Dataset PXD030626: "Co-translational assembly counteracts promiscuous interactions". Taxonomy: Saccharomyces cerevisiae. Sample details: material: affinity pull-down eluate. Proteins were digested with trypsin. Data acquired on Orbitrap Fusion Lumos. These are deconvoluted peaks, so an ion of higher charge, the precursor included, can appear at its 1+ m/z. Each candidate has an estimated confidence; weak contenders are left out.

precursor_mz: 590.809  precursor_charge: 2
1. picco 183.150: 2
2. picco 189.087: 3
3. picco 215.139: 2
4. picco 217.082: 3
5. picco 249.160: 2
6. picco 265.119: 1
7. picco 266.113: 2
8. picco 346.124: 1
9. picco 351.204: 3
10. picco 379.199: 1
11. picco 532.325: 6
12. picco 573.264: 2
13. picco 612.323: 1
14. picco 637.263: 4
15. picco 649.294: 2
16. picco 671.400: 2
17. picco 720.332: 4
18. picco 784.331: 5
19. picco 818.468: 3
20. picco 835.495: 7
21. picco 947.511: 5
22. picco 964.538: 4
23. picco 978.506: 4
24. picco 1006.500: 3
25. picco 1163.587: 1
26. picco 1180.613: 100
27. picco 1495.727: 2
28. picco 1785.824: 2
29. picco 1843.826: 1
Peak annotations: 532.325 y4, 835.495 y6 +FR, 964.538 y7 +E, 217.082 b2 +SE, 346.124 b3 +E, 649.294 b5 +FR, 1006.500 b8 +PFI, 671.400 y5-NH3, 818.468 y6-NH3, 947.511 y7-NH3, 189.087 a2, 978.506 a8, 1180.613 precursor
Leading candidate: SEEFRPFIR
Probability correct: 0.99
Mods: none | Explained intensity: 79% | Backbone bonds with an ion: 4 of 8 | Source protein: Protein RER1 (RER1, P25560) | Protein positions: 105-113